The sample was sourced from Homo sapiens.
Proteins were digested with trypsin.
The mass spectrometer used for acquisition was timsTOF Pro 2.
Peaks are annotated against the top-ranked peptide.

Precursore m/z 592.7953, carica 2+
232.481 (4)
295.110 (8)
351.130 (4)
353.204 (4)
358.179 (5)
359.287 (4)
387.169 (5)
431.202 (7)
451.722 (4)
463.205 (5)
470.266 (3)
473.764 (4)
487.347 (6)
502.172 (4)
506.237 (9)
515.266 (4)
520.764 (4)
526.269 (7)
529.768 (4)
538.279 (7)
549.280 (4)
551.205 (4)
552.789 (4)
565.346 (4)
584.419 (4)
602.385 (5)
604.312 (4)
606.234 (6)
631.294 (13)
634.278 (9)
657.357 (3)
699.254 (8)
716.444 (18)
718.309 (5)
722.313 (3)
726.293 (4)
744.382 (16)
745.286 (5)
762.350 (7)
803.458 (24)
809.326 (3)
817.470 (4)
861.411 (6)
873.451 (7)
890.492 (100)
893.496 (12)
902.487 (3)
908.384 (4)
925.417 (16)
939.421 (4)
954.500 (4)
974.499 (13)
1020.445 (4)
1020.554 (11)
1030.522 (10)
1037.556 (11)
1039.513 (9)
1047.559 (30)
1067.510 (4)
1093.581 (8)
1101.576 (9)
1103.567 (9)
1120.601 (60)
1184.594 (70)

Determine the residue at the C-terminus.
K = lysine.

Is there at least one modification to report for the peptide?
Yes. Mods: oxidation on M1.

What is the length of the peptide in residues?
Residues: 10.

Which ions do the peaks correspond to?
602.385 [y5] | 803.458 [y7] | 890.492 [y8] | 1037.556 [y9] | 295.110 [b2] | 925.417 [b8] | 463.205 [b8^2] | 861.411 [b8-CH4SO] | 908.384 [b8-NH3] | 1184.594 [parent]

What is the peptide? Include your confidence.
* M[Oxidation]FSSNDKVIK [0.99]